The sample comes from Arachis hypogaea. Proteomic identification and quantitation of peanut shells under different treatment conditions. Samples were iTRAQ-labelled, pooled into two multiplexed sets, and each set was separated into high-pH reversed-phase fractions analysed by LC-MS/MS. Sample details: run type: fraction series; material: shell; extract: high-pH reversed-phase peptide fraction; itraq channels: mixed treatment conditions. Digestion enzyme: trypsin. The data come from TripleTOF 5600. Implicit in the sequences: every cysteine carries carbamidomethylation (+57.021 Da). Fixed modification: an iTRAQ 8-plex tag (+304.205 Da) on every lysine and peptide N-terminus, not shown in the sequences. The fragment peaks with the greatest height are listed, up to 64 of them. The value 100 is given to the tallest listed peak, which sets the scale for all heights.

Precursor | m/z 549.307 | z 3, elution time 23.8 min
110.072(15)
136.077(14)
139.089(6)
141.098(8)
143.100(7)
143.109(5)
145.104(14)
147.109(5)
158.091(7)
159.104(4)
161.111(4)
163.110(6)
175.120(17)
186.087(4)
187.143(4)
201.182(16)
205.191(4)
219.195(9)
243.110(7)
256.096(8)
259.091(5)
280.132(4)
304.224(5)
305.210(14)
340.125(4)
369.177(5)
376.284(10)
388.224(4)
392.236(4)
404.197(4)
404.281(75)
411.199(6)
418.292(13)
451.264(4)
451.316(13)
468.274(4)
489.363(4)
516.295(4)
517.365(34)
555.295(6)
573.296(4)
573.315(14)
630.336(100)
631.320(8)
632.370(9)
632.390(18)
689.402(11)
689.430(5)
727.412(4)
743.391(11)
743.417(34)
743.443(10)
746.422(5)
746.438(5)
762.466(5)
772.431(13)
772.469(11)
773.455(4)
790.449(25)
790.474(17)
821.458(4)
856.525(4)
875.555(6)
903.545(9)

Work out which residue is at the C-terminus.
That is arginine (R).

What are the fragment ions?
y1-NH3 158.09; y1 175.12; internal-GQ 186.09; internal-QN 243.11; a1 376.28; y3 388.22; b1 404.28; a2 489.36; y4 516.30; b2 517.37; y5 573.32; y6 630.34; y7 743.42

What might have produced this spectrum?
VLNGSQLGGQNVR
Estimated probability: 99%

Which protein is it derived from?
RRM domain-containing protein (Ahy_B04g069425, A0A444ZCM0), residues 351 to 363; number of other genes with the same peptide: 1.

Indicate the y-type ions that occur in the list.
y1, y3, y4, y5, y6 and y7.